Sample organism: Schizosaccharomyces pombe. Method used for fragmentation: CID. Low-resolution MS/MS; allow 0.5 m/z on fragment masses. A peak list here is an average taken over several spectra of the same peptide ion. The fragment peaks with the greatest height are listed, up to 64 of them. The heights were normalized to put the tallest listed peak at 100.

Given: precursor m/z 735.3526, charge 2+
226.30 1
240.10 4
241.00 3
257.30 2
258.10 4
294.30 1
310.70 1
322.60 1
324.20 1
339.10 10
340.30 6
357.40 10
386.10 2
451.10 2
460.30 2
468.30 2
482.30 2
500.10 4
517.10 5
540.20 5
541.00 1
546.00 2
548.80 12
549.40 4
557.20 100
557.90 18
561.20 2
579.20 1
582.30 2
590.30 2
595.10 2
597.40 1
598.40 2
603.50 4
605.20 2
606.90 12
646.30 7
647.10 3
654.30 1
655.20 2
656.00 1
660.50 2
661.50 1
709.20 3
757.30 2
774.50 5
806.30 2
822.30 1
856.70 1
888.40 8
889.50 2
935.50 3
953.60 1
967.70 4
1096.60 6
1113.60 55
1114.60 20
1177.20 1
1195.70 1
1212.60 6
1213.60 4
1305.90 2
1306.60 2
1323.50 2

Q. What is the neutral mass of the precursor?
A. By the relation M = (m/z − 1.00728) × 2, M is 1468.691 Da.

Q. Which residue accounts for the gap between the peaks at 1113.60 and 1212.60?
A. The two peaks differ by 99.00; this matches valine (V), residue mass 99.07.

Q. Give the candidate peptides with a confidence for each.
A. QEVPQNQENQQK - very strong, 99%

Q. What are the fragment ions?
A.
b2-H2O	240.10
b3-H2O	339.10
b3	357.40
y9²⁺	557.20
b5	582.30
y10²⁺	606.90
y5	646.30
y6-NH3	757.30
y6	774.50
y7	888.40
y7 13C	889.50
b8-H2O	935.50
y9-NH3	1096.60
y9	1113.60
y9 13C	1114.60
y10	1212.60
y10 13C	1213.60
b11-NH3	1306.60

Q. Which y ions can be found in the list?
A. y5, y6, y7, y9 and y10.

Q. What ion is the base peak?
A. What appears at m/z 557.20 is y9²⁺, namely the last 9 residues (PQNQENQQK), charge 2+.

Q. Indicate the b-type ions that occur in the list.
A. b3 and b5.